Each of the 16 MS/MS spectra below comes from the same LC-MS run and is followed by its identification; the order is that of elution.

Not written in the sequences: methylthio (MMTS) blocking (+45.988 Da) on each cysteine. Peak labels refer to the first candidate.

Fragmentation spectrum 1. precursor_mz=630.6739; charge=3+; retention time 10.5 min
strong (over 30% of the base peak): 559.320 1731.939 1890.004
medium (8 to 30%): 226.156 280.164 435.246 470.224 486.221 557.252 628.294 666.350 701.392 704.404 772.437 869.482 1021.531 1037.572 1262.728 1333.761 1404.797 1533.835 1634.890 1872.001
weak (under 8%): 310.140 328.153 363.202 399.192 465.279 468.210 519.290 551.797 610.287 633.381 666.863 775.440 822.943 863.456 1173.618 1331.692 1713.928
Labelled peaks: 363.202 y3; 559.320 y5; 280.164 y5(2+); 701.392 y7; 772.437 y8; 869.482 y9; 435.246 y9(2+); 1037.572 y11; 519.290 y11(2+); 1262.728 y13; 1333.761 y14; 1404.797 y15; 1533.835 y16; 1634.890 y17; 1731.939 y18; 486.221 b5; 557.252 b6; 628.294 b7; 1021.531 b11; 1331.692 b15; 666.350 b15(2+); 1713.928 y18-H2O; 468.210 b5-H2O; 610.287 b7-H2O; 1890.004 precursor; 226.156 int PK; 310.140 int PTE-H2O; 328.153 int PTE; 470.224 int PTEAA
Leading candidate: ASPTEAAPKPAPAAAPVTSR
Probability correct: 99%
Order not shown by the fragments: A1-S2, P8-K9, P10-A11, P16-V17, T18-R20

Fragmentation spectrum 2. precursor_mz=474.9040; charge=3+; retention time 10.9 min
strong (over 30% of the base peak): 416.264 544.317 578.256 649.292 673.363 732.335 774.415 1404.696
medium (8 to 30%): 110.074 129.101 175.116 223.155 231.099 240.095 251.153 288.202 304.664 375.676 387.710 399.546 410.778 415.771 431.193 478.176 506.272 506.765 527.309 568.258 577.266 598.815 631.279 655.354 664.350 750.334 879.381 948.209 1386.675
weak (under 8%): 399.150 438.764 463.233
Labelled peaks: 175.116 y1; 288.202 y2; 416.264 y3; 544.317 y4; 673.363 y5; 774.415 y6; 387.710 y6(2+); 251.153 b2; 463.233 b4; 578.256 b5; 649.292 b6; 750.334 b7; 375.676 b7(2+); 879.381 b8; 568.258 b10(2+); 655.354 y5-H2O; 631.279 b6-H2O; 732.335 b7-H2O; 431.193 b8-H2O(2+); 223.155 a2; 231.099 int TE; 399.150 int PDDA; 110.074 imm(H)
Leading candidate: HLPDDATEQQLR
Probability correct: 99%
Order not shown by the fragments: H1-L2, P3-D4

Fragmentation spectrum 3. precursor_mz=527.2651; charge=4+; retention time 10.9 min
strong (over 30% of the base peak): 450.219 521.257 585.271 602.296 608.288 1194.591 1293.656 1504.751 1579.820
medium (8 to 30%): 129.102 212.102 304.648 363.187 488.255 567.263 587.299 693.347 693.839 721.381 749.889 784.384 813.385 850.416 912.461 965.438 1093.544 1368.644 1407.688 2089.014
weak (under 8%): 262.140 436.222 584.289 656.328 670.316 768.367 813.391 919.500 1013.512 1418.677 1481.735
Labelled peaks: 262.140 y2; 363.187 y3; 450.219 y4; 521.257 y5; 608.288 y6; 304.648 y6(2+); 721.381 y7; 850.416 y8; 965.438 y9; 1093.544 y10; 1194.591 y11; 1293.656 y12; 1407.688 y13; 1504.751 y14; 488.255 b4; 602.296 b5; 813.391 b7; 912.461 b8; 1013.512 b9; 693.347 b12(2+); 749.889 b13(2+); 129.102 y1-H2O; 584.289 b5-H2O; 585.271 b5-NH3; 1368.644 b12-NH3; 1481.735 b13-NH3; 784.384 b14-H2O(2+); 212.102 int NP
Leading candidate: KVMENPNVTKDELSASTDK
Probability correct: 99%
Order not shown by the fragments: K1-E4, D18-K19

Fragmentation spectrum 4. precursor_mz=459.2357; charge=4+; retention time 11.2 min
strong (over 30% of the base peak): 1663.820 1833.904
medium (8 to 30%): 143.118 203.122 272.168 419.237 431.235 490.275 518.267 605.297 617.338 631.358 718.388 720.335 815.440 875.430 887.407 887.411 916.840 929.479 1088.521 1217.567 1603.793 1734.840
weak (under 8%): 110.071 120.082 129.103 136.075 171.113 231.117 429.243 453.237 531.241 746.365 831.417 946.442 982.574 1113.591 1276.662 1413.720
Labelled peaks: 431.235 y3; 518.267 y4; 617.338 y5; 875.430 y7; 1603.793 y14; 1734.840 y15; 231.117 b2; 831.417 b8; 1088.521 b10; 1217.567 b11; 129.103 y1-H2O; 203.122 a2; 1833.904 precursor; 110.071 imm(H); 120.082 imm(F)
Leading candidate: VMLHAHAAQEEVSFHK
Probability correct: 90%
Order not shown by the fragments: L3-A8, F14-K16
Apparently also in the isolation window: HHQQLENPQNDAFPR, 4+, precursor 458.47. Ions: 419.237 y3; 490.275 y4; 531.241 b4; 605.297 y5; 887.407 b7

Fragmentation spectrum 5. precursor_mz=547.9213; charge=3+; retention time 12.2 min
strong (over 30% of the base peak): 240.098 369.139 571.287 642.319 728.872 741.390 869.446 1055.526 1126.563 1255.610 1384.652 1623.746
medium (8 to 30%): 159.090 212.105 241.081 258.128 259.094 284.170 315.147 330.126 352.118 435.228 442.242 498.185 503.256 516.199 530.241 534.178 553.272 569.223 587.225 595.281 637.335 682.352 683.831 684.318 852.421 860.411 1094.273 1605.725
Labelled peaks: 284.170 y2; 442.242 y4; 571.287 y5; 642.319 y6; 741.390 y7; 869.446 y8; 435.228 y8(2+); 1055.526 y9; 1126.563 y10; 1255.610 y11; 1384.652 y12; 516.199 b4; 587.225 b5; 553.272 y5-H2O; 852.421 y8-NH3; 683.831 y12-H2O(2+); 684.318 y12-NH3(2+); 240.098 b2-H2O; 241.081 b2-NH3; 369.139 b3-H2O; 498.185 b4-H2O; 569.223 b5-H2O; 259.094 int EE; 315.147 int WQ; 159.090 imm(W)
Leading candidate: EQEEAWQVAESAHK
Probability correct: 99%
Order not shown by the fragments: E1-Q2, S11-A12, H13-K14

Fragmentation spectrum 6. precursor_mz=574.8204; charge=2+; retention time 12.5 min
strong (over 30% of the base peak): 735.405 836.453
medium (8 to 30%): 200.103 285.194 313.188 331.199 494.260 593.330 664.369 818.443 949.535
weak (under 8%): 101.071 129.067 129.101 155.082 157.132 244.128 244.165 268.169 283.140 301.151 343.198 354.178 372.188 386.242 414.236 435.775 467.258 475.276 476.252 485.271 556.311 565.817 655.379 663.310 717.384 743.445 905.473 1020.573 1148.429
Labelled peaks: 244.165 y2; 331.199 y3; 494.260 y4; 593.330 y5; 664.369 y6; 735.405 y7; 836.453 y8; 949.535 y9; 475.276 y9(2+); 1020.573 y10; 129.067 b2; 200.103 b3; 313.188 b4; 414.236 b5; 485.271 b6; 556.311 b7; 655.379 b8; 818.443 b9; 905.473 b10; 129.101 y1-H2O; 476.252 y4-H2O; 467.258 b6-H2O; 101.071 a2; 285.194 a4; 386.242 a5; 565.817 precursor-H2O(2+); 244.128 int TAA; 343.198 int TAAV
Leading candidate: GAAITAAVYSPK
Probability correct: 99%
Order not shown by the fragments: G1-A2, P11-K12

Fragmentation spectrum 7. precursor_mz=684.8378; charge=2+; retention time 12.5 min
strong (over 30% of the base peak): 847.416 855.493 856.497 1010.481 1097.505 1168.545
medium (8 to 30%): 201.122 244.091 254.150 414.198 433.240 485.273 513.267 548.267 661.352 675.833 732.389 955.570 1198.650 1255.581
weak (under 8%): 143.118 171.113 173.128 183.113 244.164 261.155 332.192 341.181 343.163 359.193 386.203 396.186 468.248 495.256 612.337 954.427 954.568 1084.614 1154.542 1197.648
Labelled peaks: 261.155 y2; 332.192 y3; 433.240 y4; 548.267 y5; 661.352 y6; 732.389 y7; 847.416 y8; 1010.481 y9; 1097.505 y10; 1168.545 y11; 1255.581 y12; 201.122 b2; 359.193 b4; 183.113 b2-H2O; 254.150 b3-H2O; 341.181 b4-H2O; 173.128 a2; 244.164 a3; 675.833 precursor-H2O(2+)
Leading candidate: LSASYDALDTANK
Probability correct: 99%
Order not shown by the fragments: N12-K13

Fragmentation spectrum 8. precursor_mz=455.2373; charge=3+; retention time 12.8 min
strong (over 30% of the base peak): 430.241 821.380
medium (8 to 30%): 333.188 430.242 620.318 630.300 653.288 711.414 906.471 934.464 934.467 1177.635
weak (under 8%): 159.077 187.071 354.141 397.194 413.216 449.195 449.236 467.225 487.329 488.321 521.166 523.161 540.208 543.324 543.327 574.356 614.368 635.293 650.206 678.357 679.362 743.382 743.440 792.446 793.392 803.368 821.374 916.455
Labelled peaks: 333.188 y3; 430.241 y4; 543.324 y5; 614.368 y6; 711.414 y7; 1177.635 y11; 187.071 b2; 540.208 b5; 653.288 b6; 821.380 b8; 934.464 b9; 413.216 y4-NH3; 803.368 b8-H2O; 916.455 b9-H2O; 159.077 a2; 906.471 a9; 449.236 precursor-H2O(3+); 354.141 int SEH; 467.225 int SEHL
Leading candidate: DASEHLPALPSAR
Probability correct: 99%
Order not shown by the fragments: D1-A2, S3-H5, S11-R13

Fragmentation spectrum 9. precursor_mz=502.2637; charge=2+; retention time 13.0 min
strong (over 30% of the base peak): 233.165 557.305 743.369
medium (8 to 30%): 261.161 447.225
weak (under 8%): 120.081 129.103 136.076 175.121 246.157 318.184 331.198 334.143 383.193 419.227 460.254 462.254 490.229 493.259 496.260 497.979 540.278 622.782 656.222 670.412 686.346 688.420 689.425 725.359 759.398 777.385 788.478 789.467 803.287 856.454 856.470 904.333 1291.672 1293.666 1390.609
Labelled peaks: 175.121 y1; 460.254 y4; 557.305 y5; 686.346 y6; 743.369 y7; 856.454 y8; 261.161 b2; 318.184 b3; 447.225 b4; 540.278 y5-NH3; 725.359 y7-H2O; 233.165 a2; 419.227 a4; 493.259 precursor-H2O(2+); 383.193 int PGLD; 120.081 imm(F)
Leading candidate: FIGEPGLDR
Probability correct: 99%
Order not shown by the fragments: G6-D8

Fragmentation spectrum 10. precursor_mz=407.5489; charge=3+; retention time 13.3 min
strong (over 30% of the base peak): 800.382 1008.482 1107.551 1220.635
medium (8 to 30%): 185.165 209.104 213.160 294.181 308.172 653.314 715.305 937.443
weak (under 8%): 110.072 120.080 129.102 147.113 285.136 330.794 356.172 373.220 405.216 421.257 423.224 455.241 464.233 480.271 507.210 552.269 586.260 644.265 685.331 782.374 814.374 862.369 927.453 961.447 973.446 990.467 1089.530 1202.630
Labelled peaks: 147.113 y1; 294.181 y2; 423.224 y3; 552.269 y4; 653.314 y5; 800.382 y6; 937.443 y7; 1008.482 y8; 1107.551 y9; 213.160 b2; 421.257 b4; 927.453 b8; 464.233 b8(2+); 129.102 y1-H2O; 405.216 y3-H2O; 782.374 y6-H2O; 990.467 y8-H2O; 1089.530 y9-H2O; 185.165 a2; 1220.635 precursor; 209.104 int AH; 285.136 int HF; 308.172 int VAH; 356.172 int AHF; 455.241 int VAHF; 507.210 int FTEE; 110.072 imm(H); 120.080 imm(F)
Leading candidate: LVAHFTEEFK
Probability correct: 99%
Order not shown by the fragments: none

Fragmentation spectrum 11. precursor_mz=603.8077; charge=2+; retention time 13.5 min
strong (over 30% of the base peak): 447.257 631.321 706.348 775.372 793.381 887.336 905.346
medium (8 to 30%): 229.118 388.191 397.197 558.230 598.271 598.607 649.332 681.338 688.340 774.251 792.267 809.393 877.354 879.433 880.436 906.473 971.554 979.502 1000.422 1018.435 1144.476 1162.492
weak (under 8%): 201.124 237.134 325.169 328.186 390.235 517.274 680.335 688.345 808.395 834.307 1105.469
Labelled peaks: 517.274 y4; 680.335 y5; 808.395 y6; 879.433 y7; 229.118 b2; 328.186 b3; 201.124 a2
Leading candidate: DIVAQYVNER
Probability correct: 90%
Order not shown by the fragments: D1-I2, V7-R10

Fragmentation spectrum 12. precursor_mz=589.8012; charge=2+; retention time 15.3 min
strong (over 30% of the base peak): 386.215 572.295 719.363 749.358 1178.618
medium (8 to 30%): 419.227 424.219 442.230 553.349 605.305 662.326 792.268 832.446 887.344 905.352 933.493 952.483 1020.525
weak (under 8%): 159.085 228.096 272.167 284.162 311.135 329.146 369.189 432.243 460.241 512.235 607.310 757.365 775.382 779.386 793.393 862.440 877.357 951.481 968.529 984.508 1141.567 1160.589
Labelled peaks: 386.215 y3; 572.295 y4; 719.363 y5; 832.446 y6; 933.493 y7; 1020.525 y8; 460.241 b5; 607.310 b6; 793.393 b7; 369.189 y3-NH3; 228.096 b3-H2O; 329.146 b4-H2O; 442.230 b5-H2O; 775.382 b7-H2O; 432.243 a5
Leading candidate: GTSTLFWPNR
Probability correct: 99%
Order not shown by the fragments: G1-T2, P8-R10

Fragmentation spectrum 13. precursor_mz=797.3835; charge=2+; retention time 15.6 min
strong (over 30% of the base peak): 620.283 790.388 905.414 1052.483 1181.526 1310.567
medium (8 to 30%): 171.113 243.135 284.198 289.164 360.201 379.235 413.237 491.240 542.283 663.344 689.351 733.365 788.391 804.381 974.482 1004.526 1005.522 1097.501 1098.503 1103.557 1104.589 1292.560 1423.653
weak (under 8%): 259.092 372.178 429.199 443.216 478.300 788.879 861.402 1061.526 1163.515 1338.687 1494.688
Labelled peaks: 289.164 y2; 360.201 y3; 491.240 y4; 620.283 y5; 733.365 y6; 790.388 y7; 905.414 y8; 1052.483 y9; 1181.526 y10; 1310.567 y11; 1423.653 y12; 1494.688 y13; 171.113 b2; 284.198 b3; 413.237 b4; 542.283 b5; 689.351 b6; 804.381 b7; 861.402 b8; 974.482 b9; 1163.515 y10-H2O; 1292.560 y11-H2O; 243.135 int IE; 259.092 int EE; 372.178 int IEE; 443.216 int AIEE
Leading candidate: VAIEEFDGIEMANR
Probability correct: 99%
Order not shown by the fragments: N13-R14

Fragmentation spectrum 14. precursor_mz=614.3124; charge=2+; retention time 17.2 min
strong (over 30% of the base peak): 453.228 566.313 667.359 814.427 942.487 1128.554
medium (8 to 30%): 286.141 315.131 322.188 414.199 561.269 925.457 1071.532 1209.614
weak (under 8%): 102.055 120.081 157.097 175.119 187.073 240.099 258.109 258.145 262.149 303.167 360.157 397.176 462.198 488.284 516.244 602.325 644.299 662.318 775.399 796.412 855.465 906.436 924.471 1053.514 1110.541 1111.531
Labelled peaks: 175.119 y1; 322.188 y2; 453.228 y3; 566.313 y4; 667.359 y5; 814.427 y6; 942.487 y7; 1071.532 y8; 1128.554 y9; 157.097 b2; 286.141 b3; 414.199 b4; 561.269 b5; 662.318 b6; 775.399 b7; 906.436 b8; 1053.514 b9; 796.412 y6-H2O; 924.471 y7-H2O; 925.457 y7-NH3; 1110.541 y9-H2O; 1111.531 y9-NH3; 397.176 b4-NH3; 644.299 b6-H2O; 258.145 a3; 187.073 int GE; 240.099 int EQ-H2O; 258.109 int EQ; 315.131 int GEQ; 462.198 int GEQF; 102.055 imm(E); 120.081 imm(F)
Leading candidate: VGEQFTLMFR
Probability correct: 99%
Order not shown by the fragments: none

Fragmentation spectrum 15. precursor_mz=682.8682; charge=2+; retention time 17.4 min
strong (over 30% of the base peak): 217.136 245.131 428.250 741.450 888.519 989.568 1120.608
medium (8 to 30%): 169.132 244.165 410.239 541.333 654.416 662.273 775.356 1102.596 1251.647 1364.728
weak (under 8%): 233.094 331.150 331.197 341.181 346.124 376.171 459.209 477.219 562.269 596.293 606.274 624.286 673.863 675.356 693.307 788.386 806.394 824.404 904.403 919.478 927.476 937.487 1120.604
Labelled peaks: 244.165 y2; 331.197 y3; 428.250 y4; 541.333 y5; 654.416 y6; 741.450 y7; 888.519 y8; 989.568 y9; 1120.608 y10; 1251.647 y11; 245.131 b2; 376.171 b3; 477.219 b4; 624.286 b5; 824.404 b7; 937.487 b8; 410.239 y4-H2O; 1102.596 y10-H2O; 459.209 b4-H2O; 606.274 b5-H2O; 693.307 b6-H2O; 806.394 b7-H2O; 919.478 b8-H2O; 217.136 a2; 596.293 a5; 673.863 precursor-H2O(2+); 1364.728 precursor; 233.094 int MT
Leading candidate: IMMTFSIIPSPK
Probability correct: 99%
Order not shown by the fragments: P11-K12

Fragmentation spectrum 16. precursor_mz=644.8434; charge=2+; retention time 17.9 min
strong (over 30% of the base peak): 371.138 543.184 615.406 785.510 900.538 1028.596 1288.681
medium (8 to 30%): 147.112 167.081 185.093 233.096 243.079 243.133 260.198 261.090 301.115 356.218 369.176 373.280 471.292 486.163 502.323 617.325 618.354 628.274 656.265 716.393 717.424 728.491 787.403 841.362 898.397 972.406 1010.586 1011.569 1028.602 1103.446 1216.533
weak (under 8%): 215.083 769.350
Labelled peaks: 147.112 y1; 260.198 y2; 373.280 y3; 502.323 y4; 615.406 y5; 728.491 y6; 785.510 y7; 900.538 y8; 1028.596 y9; 261.090 b2; 1010.586 y9-H2O; 1011.569 y9-NH3; 243.079 b2-H2O; 371.138 b3-H2O; 486.163 b4-H2O; 543.184 b5-H2O; 656.265 b6-H2O; 769.350 b7-H2O; 898.397 b8-H2O; 233.096 a2; 1288.681 precursor; 243.133 int LE; 301.115 int QDG; 356.218 int ILE
Leading candidate: EMQDGILELIK
Probability correct: 99%
Order not shown by the fragments: E1-M2

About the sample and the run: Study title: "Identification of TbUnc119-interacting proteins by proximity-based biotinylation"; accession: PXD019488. The sample originates from Trypanosoma brucei. Streptavidin bead pull-down of biotinylated proteins; TCEP reduction, MMTS alkylation, overnight on-bead trypsin digestion, desalting; Eksigent nanoLC trap-elute chip LC on TripleTOF 5600 in information-dependent acquisition. Experimental condition: strain: procyclic form; material: cells; genotype: N-terminal BioID2 fusion of TbUnc119 (3HA-BioID2-TbUnc119), cumate-inducible; treatment: proximity biotinylation bait: TbUnc119; extract: streptavidin affinity-purified biotinylated proteins, on-bead trypsin digest. For digestion, trypsin was used. Tandem mass spectra were obtained on TripleTOF 5600.